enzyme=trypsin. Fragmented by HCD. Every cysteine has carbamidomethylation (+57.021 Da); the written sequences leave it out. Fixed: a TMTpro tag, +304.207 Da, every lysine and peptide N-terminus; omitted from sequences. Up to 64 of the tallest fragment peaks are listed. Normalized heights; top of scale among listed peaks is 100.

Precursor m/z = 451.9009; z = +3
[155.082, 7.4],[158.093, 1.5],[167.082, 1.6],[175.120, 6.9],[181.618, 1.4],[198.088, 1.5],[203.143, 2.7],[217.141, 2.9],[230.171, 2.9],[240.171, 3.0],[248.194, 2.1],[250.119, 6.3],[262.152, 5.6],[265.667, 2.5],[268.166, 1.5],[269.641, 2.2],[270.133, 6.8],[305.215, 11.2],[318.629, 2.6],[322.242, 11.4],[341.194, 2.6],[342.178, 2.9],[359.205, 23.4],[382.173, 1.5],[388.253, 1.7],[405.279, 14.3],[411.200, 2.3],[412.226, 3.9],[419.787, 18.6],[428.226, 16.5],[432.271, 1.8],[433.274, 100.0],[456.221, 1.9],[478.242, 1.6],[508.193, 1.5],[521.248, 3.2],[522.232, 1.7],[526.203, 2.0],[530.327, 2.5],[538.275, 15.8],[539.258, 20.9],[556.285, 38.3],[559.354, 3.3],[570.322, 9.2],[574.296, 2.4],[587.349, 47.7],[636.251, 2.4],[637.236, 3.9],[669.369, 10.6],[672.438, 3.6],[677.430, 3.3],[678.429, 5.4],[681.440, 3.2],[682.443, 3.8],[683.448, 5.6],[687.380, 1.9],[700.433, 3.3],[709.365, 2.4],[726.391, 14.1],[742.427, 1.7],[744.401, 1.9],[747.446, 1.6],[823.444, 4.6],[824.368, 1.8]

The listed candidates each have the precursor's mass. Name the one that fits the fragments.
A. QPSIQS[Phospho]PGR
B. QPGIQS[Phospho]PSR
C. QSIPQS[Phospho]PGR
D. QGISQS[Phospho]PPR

B, that is, QPGIQS[Phospho]PSR.

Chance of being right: 0.99
Assignments: 175.12 (y1) | 262.15 (y2) | 359.21 (y3) | 526.20 (y4) | 824.37 (y7) | 433.27 (b1) | 530.33 (b2) | 587.35 (b3) | 700.43 (b4) | 158.09 (y1-NH3) | 341.19 (y3-H2O) | 342.18 (y3-NH3) | 428.23 (y4-H3PO4) | 508.19 (y4-H2O) | 556.29 (y5-H3PO4) | 636.25 (y5-H2O) | 637.24 (y5-NH3) | 318.63 (y5-H2O++) | 669.37 (y6-H3PO4) | 726.39 (y7-H3PO4) | 823.44 (y8-H3PO4) | 412.23 (y8-H3PO4++) | 570.32 (b3-NH3) | 405.28 (a1) | 559.35 (a3) | 672.44 (a4) | 155.08 (PG internal) | 268.17 (PGI internal) | 305.22 (intact tag)